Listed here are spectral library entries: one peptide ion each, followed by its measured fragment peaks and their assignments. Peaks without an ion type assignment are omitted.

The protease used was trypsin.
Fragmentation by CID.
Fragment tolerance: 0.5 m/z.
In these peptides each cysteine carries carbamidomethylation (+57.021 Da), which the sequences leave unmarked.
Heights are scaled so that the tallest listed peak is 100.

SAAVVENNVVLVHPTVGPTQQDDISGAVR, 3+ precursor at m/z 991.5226
    329.15 : 2 b4
    672.36 : 8 y13^2
    821.15 : 18 y16^2
    867.44 : 7 b9-NH3
    880.89 : 13 y17-NH3^2 or y17-H2O^2
    884.43 : 7 b9
    889.69 : 64 y17^2
    938.93 : 23 y18^2 or y27^3
    960.38 : 3 y9
    965.48 : 6 b10-H2O
    1045.14 : 19 y20^2
    1094.82 : 10 y21^2
    1151.92 : 16 y22^2
    1195.55 : 22 b12
    1196.40 : 6 b12 M+1
    1208.84 : 30 y23^2
    1264.55 : 13 y24-NH3^2 or y24-H2O^2
    1323.09 : 100 y25^2
    1332.45 : 10 b13
    1333.41 : 3 b13 M+1
    1343.72 : 13 y13
    1344.56 : 4 y13 M+1
    1350.21 : 6 b27^2
    1372.34 : 10 y26^2
    1530.95 : 2 b15
    1543.91 : 5 y15
    1629.78 : 5 b16
    1640.71 : 4 y16
Probability correct: 99%

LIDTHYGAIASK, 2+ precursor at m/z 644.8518
    199.19 : 13 a2
    305.25 : 13 y3
    531.98 : 100 y10^2
    546.56 : 36 y6
    580.37 : 36 b5
    635.86 : 75 precursor-H2O^2
    709.61 : 81 y7
    743.39 : 22 b6
    846.55 : 32 y8
    947.56 : 29 y9
    1055.46 : 46 b10
    1062.66 : 73 y10
Probability correct: 99%